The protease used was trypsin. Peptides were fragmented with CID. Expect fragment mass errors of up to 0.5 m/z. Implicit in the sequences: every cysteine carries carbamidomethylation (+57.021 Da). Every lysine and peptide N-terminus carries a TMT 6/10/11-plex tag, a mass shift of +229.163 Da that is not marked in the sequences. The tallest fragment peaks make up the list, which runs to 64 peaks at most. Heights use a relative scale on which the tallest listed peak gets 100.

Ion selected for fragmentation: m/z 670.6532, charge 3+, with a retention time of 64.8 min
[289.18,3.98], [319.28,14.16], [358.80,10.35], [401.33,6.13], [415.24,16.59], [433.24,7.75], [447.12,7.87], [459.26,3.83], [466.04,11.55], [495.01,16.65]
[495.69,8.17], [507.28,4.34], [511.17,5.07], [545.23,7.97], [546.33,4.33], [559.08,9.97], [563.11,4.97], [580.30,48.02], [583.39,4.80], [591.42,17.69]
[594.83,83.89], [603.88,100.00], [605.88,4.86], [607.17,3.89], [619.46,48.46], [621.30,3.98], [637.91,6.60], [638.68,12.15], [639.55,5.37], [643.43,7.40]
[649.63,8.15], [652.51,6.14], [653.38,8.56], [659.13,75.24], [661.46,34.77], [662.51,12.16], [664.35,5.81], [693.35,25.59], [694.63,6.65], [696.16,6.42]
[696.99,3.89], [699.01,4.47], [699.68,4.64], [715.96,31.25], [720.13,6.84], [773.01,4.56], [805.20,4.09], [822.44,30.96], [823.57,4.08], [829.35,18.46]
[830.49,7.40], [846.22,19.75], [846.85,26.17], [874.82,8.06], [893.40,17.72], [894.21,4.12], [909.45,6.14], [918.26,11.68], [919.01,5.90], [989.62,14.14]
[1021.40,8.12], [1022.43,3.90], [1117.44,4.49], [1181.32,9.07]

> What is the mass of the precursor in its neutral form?
Subtract 1.00728 from the m/z and multiply the result by 3: 2008.938 Da.

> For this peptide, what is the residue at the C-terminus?
R = arginine.

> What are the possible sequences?
#1 ASACPLCQAELNM[Oxidation]GSR 0.99

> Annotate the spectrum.
594.83: b9++, 659.13: b10++, 619.46: b4, 580.30: y5, 715.96: b11++, 822.44: y7, 693.35: y6, 846.22: b13++ or y15-H2O++, 829.35: b6, 893.40: y8, 591.42: y10++, 415.24: b6++, 319.28: y3, 989.62: b7, 918.26: b15++, 466.04: y4, 358.80: b5++, 1181.32: y10, 1021.40: y9, 874.82: b14++, 447.12: y8++, 830.49: b6 iso1, 909.45: b15-H2O++, 511.17: y9++, 773.01: b12++, 1117.44: b8, 894.21: y8 iso1, 823.57: y7 iso1, 1022.43: y9 iso1, 459.26: b3

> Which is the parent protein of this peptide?
Protein bassoon (Bsn, O88737, Mus musculus), residues 461 to 476.

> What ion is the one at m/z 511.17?
Peak m/z 511.17 -> y9++: the last 9 residues (QAELNMGSR), charge 2+.

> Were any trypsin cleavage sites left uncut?
None present.